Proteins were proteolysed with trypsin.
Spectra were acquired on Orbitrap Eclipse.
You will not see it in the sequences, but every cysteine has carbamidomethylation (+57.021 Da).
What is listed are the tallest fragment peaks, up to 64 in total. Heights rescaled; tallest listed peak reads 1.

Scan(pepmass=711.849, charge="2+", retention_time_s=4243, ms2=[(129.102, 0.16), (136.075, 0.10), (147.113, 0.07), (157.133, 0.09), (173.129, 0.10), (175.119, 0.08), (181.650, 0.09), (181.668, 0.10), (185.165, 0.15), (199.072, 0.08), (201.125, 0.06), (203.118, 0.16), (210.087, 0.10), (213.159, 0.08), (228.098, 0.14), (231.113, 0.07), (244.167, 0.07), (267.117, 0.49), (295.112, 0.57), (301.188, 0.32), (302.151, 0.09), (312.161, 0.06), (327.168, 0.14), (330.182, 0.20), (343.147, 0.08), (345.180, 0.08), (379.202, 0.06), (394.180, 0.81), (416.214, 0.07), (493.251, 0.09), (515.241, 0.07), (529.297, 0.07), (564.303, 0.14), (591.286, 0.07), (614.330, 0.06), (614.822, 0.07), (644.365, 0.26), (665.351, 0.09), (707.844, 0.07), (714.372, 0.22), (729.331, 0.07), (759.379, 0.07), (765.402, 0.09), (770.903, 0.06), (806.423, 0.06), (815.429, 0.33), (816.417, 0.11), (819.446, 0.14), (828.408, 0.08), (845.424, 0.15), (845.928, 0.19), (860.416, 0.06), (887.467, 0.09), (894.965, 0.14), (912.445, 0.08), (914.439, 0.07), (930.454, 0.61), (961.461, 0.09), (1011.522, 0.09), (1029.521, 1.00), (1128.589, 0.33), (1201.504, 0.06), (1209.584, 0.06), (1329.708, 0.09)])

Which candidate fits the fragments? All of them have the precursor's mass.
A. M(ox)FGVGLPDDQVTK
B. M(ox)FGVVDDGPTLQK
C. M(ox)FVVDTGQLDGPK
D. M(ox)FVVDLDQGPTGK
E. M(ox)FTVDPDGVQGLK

Candidate C: M(ox)FVVDTGQLDGPK. Matched fragment ions of the b and y series: 3 for A, 3 for B, 13 for C, 8 for D and 4 for E.

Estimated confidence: 0.99
Peaks accounted for: y1-H2O at 129.102; y1 at 147.113; b2-CH4SO at 231.113; y2 at 244.167; a2 at 267.117; b2 at 295.112; y3 at 301.188; b3-CH4SO at 330.182; b3 at 394.180; y4 at 416.214; b4 at 493.251; y5 at 529.297; y7 at 714.372; y8 at 815.429; y9-H2O at 912.445; y9 at 930.454; y10-H2O at 1011.522; y10 at 1029.521; y11 at 1128.589